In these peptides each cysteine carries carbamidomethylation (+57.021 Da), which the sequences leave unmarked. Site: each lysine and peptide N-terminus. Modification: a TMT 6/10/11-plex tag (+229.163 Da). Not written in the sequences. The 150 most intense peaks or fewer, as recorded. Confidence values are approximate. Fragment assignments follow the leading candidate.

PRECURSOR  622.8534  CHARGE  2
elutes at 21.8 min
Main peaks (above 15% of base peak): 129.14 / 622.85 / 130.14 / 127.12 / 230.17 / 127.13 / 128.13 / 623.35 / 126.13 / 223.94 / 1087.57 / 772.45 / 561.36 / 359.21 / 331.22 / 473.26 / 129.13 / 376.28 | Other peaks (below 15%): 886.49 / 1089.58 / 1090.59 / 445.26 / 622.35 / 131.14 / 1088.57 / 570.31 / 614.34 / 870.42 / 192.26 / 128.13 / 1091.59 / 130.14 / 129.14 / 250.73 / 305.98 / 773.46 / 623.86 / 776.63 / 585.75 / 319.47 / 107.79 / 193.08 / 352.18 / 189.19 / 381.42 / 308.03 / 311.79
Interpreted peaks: 376.28 (y1+ +K), 561.36 (y3+ +AN), 772.45 (y5+ +PN), 886.49 (y6+ +N), 359.21 (b1+ +E), 473.26 (b2+ +N), 570.31 (b3+ +P), 331.22 (a1+), 445.26 (a2+), 614.34 (p-NH3++), 622.85 (p++), 230.17 (tag ion), 126.13 (reporter ion), 127.12 (reporter ion), 127.13 (reporter ion), 128.13 (reporter ion), 128.13 (reporter ion), 129.13 (reporter ion), 129.14 (reporter ion), 129.14 (reporter ion), 130.14 (reporter ion), 130.14 (reporter ion), 131.14 (reporter ion), 623.35 (p++ isotope), 623.86 (p++ 2nd isotope), 773.46 (y5+ isotope)
Peptide call: ENPNANK
Certainty: strong, 95%
Mods: only the fixed ones; Formula: C47[13C]8H91N13[15N]2O17; Precursor mass error: -0.3 ppm; Share of listed intensity explained: 83%; Species: Mus musculus; Neutral mass: 1243.692 Da

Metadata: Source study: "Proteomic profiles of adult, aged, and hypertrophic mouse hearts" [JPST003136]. Taxon: Mus musculus. The study examines how protein isoform usage in the mouse heart changes with age and with isoproterenol-induced pathological hypertrophy, compared with the fetal gene program. Adult and aged mice of both sexes received saline or isoproterenol by osmotic pump for 7 or 14 days. Left ventricle proteomes were multiplexed with TMT 10-plex. Left ventricles homogenized and sonicated, trypsin digested, TMT 10-plex labelled, high-pH reversed-phase fractionated; nanoLC on Easy-nLC, 120 min gradient, Q-Exactive HF DDA top 15. Digestion of the proteins employed trypsin. Frag. method: HCD.